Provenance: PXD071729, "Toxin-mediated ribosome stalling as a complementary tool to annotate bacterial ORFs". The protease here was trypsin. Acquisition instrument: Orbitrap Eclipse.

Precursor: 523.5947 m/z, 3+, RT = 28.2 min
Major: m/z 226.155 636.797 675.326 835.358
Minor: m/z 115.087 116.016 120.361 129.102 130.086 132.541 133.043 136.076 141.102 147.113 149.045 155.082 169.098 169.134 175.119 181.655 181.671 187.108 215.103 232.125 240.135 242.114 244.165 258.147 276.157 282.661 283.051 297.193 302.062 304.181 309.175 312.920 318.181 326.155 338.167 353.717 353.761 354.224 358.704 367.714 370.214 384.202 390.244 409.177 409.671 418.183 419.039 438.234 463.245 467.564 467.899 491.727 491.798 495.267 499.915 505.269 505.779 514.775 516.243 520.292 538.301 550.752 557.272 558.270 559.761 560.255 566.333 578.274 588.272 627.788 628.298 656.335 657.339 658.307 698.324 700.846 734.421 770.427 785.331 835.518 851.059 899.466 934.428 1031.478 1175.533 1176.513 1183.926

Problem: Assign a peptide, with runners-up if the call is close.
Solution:
- APKPGSPVC(+57.02)PDC(+57.02)KR 0.99

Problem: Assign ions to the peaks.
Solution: 133.043 imm. C(cam); 141.102 a2; 155.082 internal PG; 169.098 b2; 175.119 y1; 226.155 internal PK; 232.125 y3++; 242.114 internal PGS; 297.193 b3; 309.175 b7-H2O++; 318.181 b7++; 338.167 y5++; 367.714 b8++; 409.177 y6-H2O++; 409.671 y6-NH3++; 418.183 y6++; 438.234 internal PGSPV; 463.245 y3; 467.564 y12+++; 467.899 y12+++ isotope; 499.915 y13+++; 516.243 y8++; 520.292 b6-H2O; 538.301 b6; 550.752 y9-H2O++; 559.761 y9++; 578.274 y4; 588.272 y10++; 627.788 y11-H2O++; 636.797 y11++; 658.307 y5-NH3; 675.326 y5; 700.846 y12++; 734.421 b8; 835.358 y6; 934.428 y7; 1031.478 y8; 1175.533 y10